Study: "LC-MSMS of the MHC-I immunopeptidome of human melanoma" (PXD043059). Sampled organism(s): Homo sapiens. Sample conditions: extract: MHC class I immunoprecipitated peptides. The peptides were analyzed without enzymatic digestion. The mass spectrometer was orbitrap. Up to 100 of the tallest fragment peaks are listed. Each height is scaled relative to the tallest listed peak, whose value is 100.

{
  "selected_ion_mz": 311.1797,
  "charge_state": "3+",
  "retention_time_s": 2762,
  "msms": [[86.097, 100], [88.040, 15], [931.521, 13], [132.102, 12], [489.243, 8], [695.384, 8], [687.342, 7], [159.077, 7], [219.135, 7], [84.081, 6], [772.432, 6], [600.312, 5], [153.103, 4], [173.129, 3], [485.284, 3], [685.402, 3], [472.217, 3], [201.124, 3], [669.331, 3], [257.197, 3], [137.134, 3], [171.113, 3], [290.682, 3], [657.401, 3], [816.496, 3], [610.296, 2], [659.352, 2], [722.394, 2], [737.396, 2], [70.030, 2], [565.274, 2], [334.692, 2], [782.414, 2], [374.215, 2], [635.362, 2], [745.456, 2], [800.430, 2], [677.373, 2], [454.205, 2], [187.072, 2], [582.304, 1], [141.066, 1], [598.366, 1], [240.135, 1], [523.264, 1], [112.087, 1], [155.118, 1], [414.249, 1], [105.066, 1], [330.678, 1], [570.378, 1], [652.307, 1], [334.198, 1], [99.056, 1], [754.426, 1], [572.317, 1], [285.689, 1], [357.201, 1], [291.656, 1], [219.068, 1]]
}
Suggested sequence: EGERKISL
P(correct): 60%
Could also be: DAREKISL [30%]
Assigned peaks for the first candidate: 132.102 is y1 | 219.135 is y2 | 745.456 is y6 | 187.072 is b2 | 472.217 is b4 | 600.312 is b5 | 357.201 is b6 2+ | 800.430 is b7 | 201.124 is y2-H2O | 454.205 is b4-H2O | 582.304 is b5-H2O | 291.656 is b5-H2O 2+ | 695.384 is b6-H2O | 782.414 is b7-H2O | 159.077 is a2 | 572.317 is a5 | 772.432 is a7 | 931.521 is parent | 414.249 is ERK internal | 84.081 is K-NH3 immonium | 86.097 is L/I immonium | 112.087 is R-NH3 immonium